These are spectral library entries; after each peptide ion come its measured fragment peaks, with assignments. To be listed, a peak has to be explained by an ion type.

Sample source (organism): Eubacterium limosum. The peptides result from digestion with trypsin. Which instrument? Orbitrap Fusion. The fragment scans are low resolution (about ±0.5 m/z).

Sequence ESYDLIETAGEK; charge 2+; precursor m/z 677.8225
    333.20,1954 = y3+
    477.17,2874 = b4-H2O+
    495.26,856 = b4+
    505.30,1500 = y5+
    590.26,5767 = b5-H2O+
    591.24,1021 = b5-H2O+ isotope
    608.30,918 = b5+
    616.43,743 = y6-H2O+
    634.33,10000 = y6+
    635.51,2318 = y6+ isotope
    668.63,6924 = precursor-H2O++
    703.33,3682 = b6-H2O+
    704.34,1193 = b6-H2O+ isotope
    721.48,846 = b6+
    747.39,4363 = y7+
    748.43,1947 = y7+ isotope
    860.59,1192 = y8+
    951.51,779 = b8+
    975.51,737 = y9+
    1138.56,635 = y10+
    1207.50,679 = y11-H2O+
    1208.42,877 = b11+
    1209.55,752 = b11+ isotope
Match probability: 99%

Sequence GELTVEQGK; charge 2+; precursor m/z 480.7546
    187.06,626 = b2+
    300.14,771 = b3+
    332.22,1360 = y3+
    388.20,2268 = y7++
    401.22,1498 = b4+
    471.71,10000 = precursor-H2O++
    560.40,955 = y5+
    661.37,5297 = y6+
    662.36,1494 = y6+ isotope
    774.47,2892 = y7+
    775.39,511 = y7+ isotope
Match probability: 99%

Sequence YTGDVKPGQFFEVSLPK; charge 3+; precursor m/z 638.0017
    237.08,467 = a2+
    265.18,704 = b2+
    536.20,264 = b5+
    612.16,989 = b11-H2O++ or b11-NH3++
    632.07,3582 = precursor-H2O+++
    672.42,413 = y6+
    738.50,1298 = y13++
    819.44,305 = y7+
    824.58,10000 = y15++
    875.12,1517 = y16++
Match probability: 99%

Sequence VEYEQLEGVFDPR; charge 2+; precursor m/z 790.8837
    272.09,10000 = y2+
    387.13,2256 = y3+
    388.07,362 = y3+ isotope
    392.22,483 = b3+
    534.23,4287 = y4+
    535.33,1090 = y4+ isotope
    633.39,893 = y5+
    649.38,878 = b5+
    676.76,1615 = y11++
    690.31,5977 = y6+
    691.38,1025 = y6+ isotope
    745.20,334 = b6-NH3+
    762.46,1753 = b6+
    763.36,898 = b6+ isotope
    801.42,347 = y7-H2O+
    819.40,3032 = y7+
    820.34,1282 = y7+ isotope
    891.42,4329 = b7+
    892.37,1329 = b7+ isotope
    932.46,1522 = y8+
    933.43,1050 = y8+ isotope
    948.36,1195 = b8+
    949.36,889 = b8+ isotope
    1019.45,290 = a9+
    1029.44,505 = b9-H2O+
    1047.41,9253 = b9+
    1048.38,3098 = b9+ isotope
    1060.47,1615 = y9+
    1061.50,397 = y9+ isotope
    1176.57,346 = b10-H2O+
    1177.62,348 = b10-NH3+
    1189.63,1093 = y10+
    1190.63,746 = y10+ isotope
    1194.47,5693 = b10+
    1195.55,2178 = b10+ isotope
    1309.51,8135 = b11+
    1310.53,4597 = b11+ isotope
    1352.69,598 = y11+
    1353.59,539 = y11+ isotope
Match probability: 99%

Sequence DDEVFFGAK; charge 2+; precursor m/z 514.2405
    203.06,853 = a2+
    218.24,189 = y2+
    231.05,2820 = b2+
    275.23,1246 = y3+
    332.18,235 = a3+
    342.13,537 = b3-H2O+
    360.08,3948 = b3+
    361.13,533 = b3+ isotope
    399.47,325 = y7++
    422.28,2218 = y4+
    423.36,606 = y4+ isotope
    431.19,644 = a4+
    441.22,1288 = b4-H2O+
    459.18,5586 = b4+
    460.22,922 = b4+ isotope
    505.44,3860 = precursor-H2O++
    569.35,10000 = y5+
    570.35,3628 = y5+ isotope
    588.35,297 = b5-H2O+
    606.29,1044 = b5+
    607.26,305 = b5+ isotope
    668.41,5552 = y6+
    669.38,2295 = y6+ isotope
    735.39,217 = b6-H2O+
    753.34,745 = b6+
    754.30,344 = b6+ isotope
    797.47,4343 = y7+
    798.43,2251 = y7+ isotope
    881.44,740 = b8+
    882.37,257 = b8+ isotope
Match probability: 99%